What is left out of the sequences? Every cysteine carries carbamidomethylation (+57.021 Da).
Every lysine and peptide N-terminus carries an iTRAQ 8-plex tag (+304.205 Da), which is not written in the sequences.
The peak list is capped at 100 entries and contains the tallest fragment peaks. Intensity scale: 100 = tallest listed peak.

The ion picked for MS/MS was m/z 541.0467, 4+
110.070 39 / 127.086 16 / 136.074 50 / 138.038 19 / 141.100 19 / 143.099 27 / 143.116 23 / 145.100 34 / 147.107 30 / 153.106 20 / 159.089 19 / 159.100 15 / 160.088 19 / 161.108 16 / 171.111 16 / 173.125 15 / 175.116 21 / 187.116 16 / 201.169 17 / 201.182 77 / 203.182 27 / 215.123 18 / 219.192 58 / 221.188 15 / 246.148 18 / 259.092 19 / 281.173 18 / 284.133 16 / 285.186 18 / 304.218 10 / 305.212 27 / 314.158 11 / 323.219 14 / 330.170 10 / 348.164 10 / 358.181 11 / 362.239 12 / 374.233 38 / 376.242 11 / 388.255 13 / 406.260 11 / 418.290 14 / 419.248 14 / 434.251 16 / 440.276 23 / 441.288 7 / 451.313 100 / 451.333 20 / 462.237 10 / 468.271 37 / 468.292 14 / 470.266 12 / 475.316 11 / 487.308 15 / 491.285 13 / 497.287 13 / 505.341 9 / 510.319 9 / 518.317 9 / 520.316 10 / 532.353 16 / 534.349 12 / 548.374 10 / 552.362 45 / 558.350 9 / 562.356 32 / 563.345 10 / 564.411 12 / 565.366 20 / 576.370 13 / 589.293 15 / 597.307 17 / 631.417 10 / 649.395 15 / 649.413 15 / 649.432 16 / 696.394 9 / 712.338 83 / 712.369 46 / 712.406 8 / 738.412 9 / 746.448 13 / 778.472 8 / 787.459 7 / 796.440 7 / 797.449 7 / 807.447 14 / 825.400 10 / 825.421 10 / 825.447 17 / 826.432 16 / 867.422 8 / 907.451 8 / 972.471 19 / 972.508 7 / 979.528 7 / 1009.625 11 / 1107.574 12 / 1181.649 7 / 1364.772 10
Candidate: YEDLM[Oxidation]AAGIIDPTK, probability 99%
PTMs: oxidation on M5; Formula: C82[13C]14H157N21[15N]2O30S; Precursor error: -1.0 ppm; Explained intensity: 22%; Backbone bonds with an ion: 7 of 13; Stretches of unproven order: M5-D11
Marked peaks: 451.313: y1, 552.362: y2, 649.413: y3, 468.271: b1, 597.307: b2, 712.338: b3, 825.421: b4, 534.349: y2-H2O, 440.276: a1, 136.074: imm Y, 305.212: cleaved tag

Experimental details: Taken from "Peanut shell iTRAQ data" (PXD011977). Taxon: Arachis hypogaea. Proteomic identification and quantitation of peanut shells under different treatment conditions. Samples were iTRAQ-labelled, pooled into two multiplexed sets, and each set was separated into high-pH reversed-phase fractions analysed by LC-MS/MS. Sample conditions: run type: fraction series; material: shell; extract: high-pH reversed-phase peptide fraction; itraq channels: mixed treatment conditions. enzyme=trypsin. Measured on TripleTOF 5600.